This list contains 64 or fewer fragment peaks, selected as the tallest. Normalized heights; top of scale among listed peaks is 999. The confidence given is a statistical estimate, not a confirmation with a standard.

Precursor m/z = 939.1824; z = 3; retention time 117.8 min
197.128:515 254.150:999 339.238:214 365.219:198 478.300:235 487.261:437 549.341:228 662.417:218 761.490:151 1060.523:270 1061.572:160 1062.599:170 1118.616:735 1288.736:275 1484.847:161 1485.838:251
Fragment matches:
int. PV 197.128
int. PVG 254.150
y3+ 365.219
y4+ 478.300
y5+ 549.341
y6+ 662.417
y7+ 761.490
b10+ 1060.523
y22-H2O++ 1062.599
y11+ 1118.616
y13+ 1288.736
y15+ 1484.847
y15+ M+1 1485.838
Best candidate: VKDVMTSEGLVTAPVGIGANDVIALFAK
Posterior probability: 90%
Formula: C126H211N31O39S
Calculated mass: 2814.5201 Da
Backbone bonds with an ion: 9 of 27
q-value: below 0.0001

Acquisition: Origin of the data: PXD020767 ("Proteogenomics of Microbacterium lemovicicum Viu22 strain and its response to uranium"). Species: Microbacterium sp. LEw-1055. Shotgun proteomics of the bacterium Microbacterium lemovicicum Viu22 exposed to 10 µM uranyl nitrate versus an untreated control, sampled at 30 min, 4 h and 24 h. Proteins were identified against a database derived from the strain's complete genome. Sample details: strain: Viu22. Proteins were proteolysed with trypsin. Instrument for these spectra: Q Exactive HF.